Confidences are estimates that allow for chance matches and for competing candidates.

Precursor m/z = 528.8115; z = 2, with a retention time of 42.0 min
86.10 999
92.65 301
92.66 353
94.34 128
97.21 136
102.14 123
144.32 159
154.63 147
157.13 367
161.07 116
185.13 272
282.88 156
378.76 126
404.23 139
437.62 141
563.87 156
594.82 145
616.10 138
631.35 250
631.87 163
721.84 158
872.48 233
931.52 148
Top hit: AILQNIQTR
Confidence: fairly confident, 90%
Chemical formula: C45H81N15O14
Calculated monoisotopic mass: 1055.6087 Da
Mass error: -0.3 ppm
Share of listed intensity explained: 45%
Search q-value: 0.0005
Observed mass: 1055.608 Da
Order taken from the database: A1-I2, L3-Q4, N5-I6, Q7-R9
Peak identities: [(404.23, "y3"), (631.35, "y5"), (872.48, "y7"), (185.13, "b2"), (157.13, "a2"), (86.10, "imm L/I")]

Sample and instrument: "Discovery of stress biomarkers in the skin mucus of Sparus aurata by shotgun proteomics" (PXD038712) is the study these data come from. This one is from Sparus aurata. Sample details: material: skin mucus; treatment: hypoxia. Cleaved with trypsin. Instrument for these spectra: Q Exactive.